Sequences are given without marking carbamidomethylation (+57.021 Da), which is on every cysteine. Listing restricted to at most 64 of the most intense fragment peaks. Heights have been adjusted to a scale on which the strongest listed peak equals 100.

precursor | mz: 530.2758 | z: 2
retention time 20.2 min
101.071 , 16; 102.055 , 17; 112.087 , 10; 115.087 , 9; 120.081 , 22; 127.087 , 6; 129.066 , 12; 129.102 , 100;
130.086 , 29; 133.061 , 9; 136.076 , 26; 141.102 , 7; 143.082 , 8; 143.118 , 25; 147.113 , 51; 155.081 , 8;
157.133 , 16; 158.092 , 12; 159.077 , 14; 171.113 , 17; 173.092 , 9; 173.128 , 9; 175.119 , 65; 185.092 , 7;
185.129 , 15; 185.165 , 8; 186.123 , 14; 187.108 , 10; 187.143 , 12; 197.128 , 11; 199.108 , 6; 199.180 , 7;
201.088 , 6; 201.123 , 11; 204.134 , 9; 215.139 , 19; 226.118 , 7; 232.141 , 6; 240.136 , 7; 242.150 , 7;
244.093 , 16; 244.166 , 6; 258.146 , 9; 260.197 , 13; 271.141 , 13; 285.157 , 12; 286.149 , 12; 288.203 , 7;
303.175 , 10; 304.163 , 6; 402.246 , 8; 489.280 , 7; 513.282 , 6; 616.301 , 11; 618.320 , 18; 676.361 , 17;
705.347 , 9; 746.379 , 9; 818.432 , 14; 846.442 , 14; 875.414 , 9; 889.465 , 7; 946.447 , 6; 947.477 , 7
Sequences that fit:
1) LAEQTDVAGR - 99%
Molecular formula: C43H74N14O17; Precursor error: +1.3 ppm; Share of listed intensity explained: 24%; Bond coverage: 7 of 9; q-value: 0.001
Peaks accounted for: 175.119 is y_1 +R | 232.141 is y_2 +G | 303.175 is y_3 +A | 402.246 is y_4 +V | 618.320 is y_6 +TD | 746.379 is y_7 +Q | 875.414 is y_8 +E | 185.129 is b_2 +LA | 158.092 is y_1-NH3 | 286.149 is y_3-NH3 | 157.133 is a_2 | 101.071 is imm Q | 102.055 is imm E | 112.087 is imm R-NH3

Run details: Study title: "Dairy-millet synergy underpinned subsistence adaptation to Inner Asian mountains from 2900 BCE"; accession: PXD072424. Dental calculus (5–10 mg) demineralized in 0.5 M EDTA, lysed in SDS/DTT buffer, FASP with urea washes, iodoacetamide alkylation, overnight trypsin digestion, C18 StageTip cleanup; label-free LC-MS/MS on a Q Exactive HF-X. The sample: organism: Homo sapiens; material: dental calculus; extract: EDTA demineralization, FASP tryptic digest. The protease here was trypsin.